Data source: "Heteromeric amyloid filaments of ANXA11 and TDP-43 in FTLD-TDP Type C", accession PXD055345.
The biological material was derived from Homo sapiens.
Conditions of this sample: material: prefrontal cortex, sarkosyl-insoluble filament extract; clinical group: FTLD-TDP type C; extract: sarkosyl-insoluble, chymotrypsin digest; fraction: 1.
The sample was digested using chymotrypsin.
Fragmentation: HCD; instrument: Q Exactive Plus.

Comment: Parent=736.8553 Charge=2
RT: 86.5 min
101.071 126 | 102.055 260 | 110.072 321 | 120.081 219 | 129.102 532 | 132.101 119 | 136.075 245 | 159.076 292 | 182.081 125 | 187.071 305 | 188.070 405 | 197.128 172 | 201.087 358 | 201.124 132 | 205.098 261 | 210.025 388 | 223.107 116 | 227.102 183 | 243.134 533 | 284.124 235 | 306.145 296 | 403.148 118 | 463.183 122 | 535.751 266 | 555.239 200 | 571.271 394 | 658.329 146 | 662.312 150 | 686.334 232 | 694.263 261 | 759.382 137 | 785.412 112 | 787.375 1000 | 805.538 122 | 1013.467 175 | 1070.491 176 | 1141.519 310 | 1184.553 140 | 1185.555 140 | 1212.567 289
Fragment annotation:
immonium E 102.055
y1 132.101
a2 201.124
y2-H2O 243.134
int PEG 284.124
b9²⁺ 535.751
int PEGAAE 555.239
b10²⁺ 571.271
b5 658.329
y7 686.334
a6 759.382
b6 787.375
b8 1013.467
b9 1070.491
b10 1141.519
b11 1212.567
Sequence: DLRC[+57.0215]LEPEGAAEL
Confidence: very strong
Chemical formula: C61H101N17O23S
Theoretical neutral mass: 1471.6977 Da
Precursor error: -1.1 ppm
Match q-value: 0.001
Source protein: Aminopeptidase B (RNPEP, Q9H4A4)
Protein's organism: Homo sapiens
Precursor neutral mass: 1471.696 Da
Stretches of unproven order: D1-L5, P7-E8